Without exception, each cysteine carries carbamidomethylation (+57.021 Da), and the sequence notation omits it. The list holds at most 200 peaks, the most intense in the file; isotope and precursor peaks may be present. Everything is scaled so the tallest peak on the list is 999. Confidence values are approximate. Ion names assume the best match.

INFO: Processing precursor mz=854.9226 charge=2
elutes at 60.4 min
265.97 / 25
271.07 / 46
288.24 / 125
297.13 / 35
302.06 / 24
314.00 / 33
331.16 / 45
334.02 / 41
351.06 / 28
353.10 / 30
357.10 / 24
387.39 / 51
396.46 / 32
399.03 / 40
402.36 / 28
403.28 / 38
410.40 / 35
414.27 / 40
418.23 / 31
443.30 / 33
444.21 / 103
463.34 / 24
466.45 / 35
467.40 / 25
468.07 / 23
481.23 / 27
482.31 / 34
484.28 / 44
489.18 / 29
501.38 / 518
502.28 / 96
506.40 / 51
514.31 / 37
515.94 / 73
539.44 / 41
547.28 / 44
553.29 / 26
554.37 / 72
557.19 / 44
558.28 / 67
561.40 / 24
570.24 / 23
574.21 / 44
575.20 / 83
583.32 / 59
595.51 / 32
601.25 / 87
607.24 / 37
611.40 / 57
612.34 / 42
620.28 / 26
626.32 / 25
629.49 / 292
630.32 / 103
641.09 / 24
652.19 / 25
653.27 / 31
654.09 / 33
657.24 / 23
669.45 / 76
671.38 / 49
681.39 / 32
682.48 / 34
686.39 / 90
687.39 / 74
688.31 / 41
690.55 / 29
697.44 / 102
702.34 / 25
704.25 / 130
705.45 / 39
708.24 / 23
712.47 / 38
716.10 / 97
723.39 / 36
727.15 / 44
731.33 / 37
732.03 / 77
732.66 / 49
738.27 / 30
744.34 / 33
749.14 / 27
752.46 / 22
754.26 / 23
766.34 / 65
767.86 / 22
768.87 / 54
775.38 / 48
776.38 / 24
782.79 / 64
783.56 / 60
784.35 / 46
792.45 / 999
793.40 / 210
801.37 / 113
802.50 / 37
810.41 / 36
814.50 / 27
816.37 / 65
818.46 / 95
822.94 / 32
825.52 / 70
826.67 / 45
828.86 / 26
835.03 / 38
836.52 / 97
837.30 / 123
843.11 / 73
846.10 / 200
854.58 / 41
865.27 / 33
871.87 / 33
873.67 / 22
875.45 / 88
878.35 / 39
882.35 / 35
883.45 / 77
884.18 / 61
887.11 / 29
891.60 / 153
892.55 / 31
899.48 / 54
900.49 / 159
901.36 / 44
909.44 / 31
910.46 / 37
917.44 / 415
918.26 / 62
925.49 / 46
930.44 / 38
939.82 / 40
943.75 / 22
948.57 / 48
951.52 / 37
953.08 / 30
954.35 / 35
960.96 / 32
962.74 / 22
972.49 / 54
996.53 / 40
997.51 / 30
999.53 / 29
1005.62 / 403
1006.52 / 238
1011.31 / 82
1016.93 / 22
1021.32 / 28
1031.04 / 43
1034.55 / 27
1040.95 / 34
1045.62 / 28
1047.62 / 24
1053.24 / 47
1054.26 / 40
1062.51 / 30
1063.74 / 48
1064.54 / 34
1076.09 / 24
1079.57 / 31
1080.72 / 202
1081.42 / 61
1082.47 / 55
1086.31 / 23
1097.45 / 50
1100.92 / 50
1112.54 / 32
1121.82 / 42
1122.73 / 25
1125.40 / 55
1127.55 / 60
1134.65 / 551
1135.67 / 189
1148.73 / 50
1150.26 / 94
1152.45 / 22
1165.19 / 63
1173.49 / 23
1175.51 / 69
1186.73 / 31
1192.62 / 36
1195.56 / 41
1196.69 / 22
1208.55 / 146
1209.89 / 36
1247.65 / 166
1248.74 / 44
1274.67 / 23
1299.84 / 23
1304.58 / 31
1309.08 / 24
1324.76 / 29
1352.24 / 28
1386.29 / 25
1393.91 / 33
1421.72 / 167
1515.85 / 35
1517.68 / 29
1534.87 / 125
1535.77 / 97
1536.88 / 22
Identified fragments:
| m/z | ion |
|---|---|
| 288.24 | y2 |
| 387.39 | y3 |
| 501.38 | y4 |
| 629.49 | y5 |
| 792.45 | y6 |
| 891.60 | y7 |
| 1005.62 | y8 |
| 1134.65 | y9 |
| 1247.65 | y10 |
| 575.20 | b5 |
| 704.25 | b6 |
| 818.46 | b7 |
| 917.44 | b8 |
| 1208.55 | b10 |
| 1421.72 | b12 |
| 1534.87 | b13 |
| 444.21 | b4-18 |
| 558.28 | b5-17 |
| 686.39 | b6-18 |
| 801.37 | b7-17 |
| 899.48 | b8-18 |
| 900.49 | b8-17 |
| 1062.51 | b9-18 |
| 1304.58 | b11-18 |
| 547.28 | a5 |
| 846.10 | precursor-18^2 |
| 502.28 | y4+i |
| 630.32 | y5+i |
| 705.45 | b6+i |
| 793.40 | y6+i |
| 802.50 | b7-17+i |
| 892.55 | y7+i |
| 901.36 | b8-17+i |
| 918.26 | b8+i |
| 1006.52 | y8+i |
| 1135.67 | y9+i |
| 1248.74 | y10+i |
| 1535.77 | b13+i |
Candidate: MDSQLENVYQNVLR
Confidence: firm
Alternative assignments: none in contention
PTMs: none | Formula: C72H117N21O25S | Calculated monoisotopic mass: 1707.8250 Da | Intensity explained: 49%

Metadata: This one is from Cutibacterium granulosum DSM 20700. Proteins were digested with trypsin. The instrument was Orbitrap Fusion Lumos, and the fragmentation method was CID. Low-resolution MS/MS; allow 0.5 m/z on fragment masses.